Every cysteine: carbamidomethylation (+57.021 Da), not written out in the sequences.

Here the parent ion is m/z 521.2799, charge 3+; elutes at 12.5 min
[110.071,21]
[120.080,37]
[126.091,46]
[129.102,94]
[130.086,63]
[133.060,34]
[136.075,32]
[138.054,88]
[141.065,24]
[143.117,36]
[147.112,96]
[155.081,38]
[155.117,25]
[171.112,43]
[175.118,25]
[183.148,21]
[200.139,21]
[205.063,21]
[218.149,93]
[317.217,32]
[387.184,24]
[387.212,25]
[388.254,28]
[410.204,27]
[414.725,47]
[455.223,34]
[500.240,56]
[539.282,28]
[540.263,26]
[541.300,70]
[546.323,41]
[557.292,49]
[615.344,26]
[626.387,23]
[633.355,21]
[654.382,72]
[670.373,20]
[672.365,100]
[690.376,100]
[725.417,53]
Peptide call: [+42.0106]-KAEIGIAM[+15.9949]GSGTAVAK
Reliability: 90%
Runners-up: -
Formula: C66H116N18O23S
Error: -0.2 ppm
Marked peaks:
690.38 → y8+
672.37 → y8-H2O+
147.11 → y1+
129.10 → y1-H2O+
218.15 → y2+
654.38 → b6+
541.30 → b5+
130.09 → y1-NH3+
500.24 → b10-NH3++
725.42 → b7+
171.11 → b1+
546.32 → y6+
143.12 → a1+
317.22 → y3+
388.25 → y4+
410.20 → y9-H2O++
615.34 → y7-H2O+
626.39 → a6+
200.14 → y2-H2O+
205.06 → int(M[+15.9949]G)
633.36 → y7+

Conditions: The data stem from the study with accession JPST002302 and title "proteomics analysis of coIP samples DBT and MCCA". The sample comes from Mus musculus. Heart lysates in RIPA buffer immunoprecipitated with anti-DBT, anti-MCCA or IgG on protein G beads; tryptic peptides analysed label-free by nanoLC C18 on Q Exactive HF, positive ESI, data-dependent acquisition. Conditions of this sample: genotype: wild type; treatment: anti-MCCA antibody pull-down. Proteolytic enzyme: trypsin. Fragmentation was carried out by HCD.